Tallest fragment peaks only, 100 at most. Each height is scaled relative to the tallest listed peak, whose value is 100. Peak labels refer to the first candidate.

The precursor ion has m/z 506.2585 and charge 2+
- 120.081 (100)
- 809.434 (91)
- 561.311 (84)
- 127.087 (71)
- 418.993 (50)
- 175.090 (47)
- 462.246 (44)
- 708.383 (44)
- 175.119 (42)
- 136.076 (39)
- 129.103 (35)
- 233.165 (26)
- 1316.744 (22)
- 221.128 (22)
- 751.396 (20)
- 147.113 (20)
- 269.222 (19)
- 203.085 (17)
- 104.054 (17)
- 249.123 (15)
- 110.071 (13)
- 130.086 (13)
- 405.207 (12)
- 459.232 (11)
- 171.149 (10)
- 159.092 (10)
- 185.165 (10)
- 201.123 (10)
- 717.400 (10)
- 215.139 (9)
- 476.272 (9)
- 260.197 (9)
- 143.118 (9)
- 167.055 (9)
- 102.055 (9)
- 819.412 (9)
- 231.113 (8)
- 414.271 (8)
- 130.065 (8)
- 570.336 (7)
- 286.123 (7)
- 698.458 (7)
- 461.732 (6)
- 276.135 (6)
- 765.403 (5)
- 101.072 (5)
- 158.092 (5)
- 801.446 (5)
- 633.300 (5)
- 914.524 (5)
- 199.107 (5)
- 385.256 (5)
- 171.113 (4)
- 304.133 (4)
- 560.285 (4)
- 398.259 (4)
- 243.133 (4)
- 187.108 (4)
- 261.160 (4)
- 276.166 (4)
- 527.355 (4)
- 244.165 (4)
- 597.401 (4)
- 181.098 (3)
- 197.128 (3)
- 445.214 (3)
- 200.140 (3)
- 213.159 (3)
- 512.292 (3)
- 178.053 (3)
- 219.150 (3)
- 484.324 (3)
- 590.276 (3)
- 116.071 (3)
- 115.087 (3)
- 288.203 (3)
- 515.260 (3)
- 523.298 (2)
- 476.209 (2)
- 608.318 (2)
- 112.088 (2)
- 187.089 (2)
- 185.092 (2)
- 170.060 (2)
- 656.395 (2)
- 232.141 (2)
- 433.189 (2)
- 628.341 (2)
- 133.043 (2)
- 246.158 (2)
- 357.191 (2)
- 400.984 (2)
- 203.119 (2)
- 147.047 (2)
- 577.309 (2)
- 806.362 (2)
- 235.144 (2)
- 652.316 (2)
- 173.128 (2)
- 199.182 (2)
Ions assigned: {"104.054": "imm. M", "112.088": "imm. R-NH3", "120.081": "imm. F", "158.092": "y1-NH3", "159.092": "imm. W", "175.090": "a2", "175.119": "y1", "203.085": "b2", "221.128": "internal TF-CO", "231.113": "internal TF-H2O", "249.123": "internal TF", "276.135": "a3", "276.166": "y2", "286.123": "b3-H2O", "304.133": "b3", "433.189": "b4-H2O", "445.214": "y3-NH3", "461.732": "y7-H2O++", "462.246": "y3", "561.311": "y4", "708.383": "y5", "809.434": "y6"}
Proposed sequence: AMTFVWTR (near certain)
Mods: none; Chemical formula: C47H70N12O11S; Precursor mass error: +1.7 ppm; Share of listed intensity explained: 48%; From protein: Uncharacterized protein (Tb03.3K10.230, Q57V66); Protein's organism: Trypanosoma brucei

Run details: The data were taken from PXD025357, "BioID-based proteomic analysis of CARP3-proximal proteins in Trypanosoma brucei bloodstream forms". The analysed material came from Trypanosoma brucei. The sample: material: cells; time: bloodstream form. Proteins were subjected to digestion with trypsin. Mass spectrometer: Q Exactive. Peaks come from MaxQuant's processed lists, in which most multiply charged fragments are given as 1+.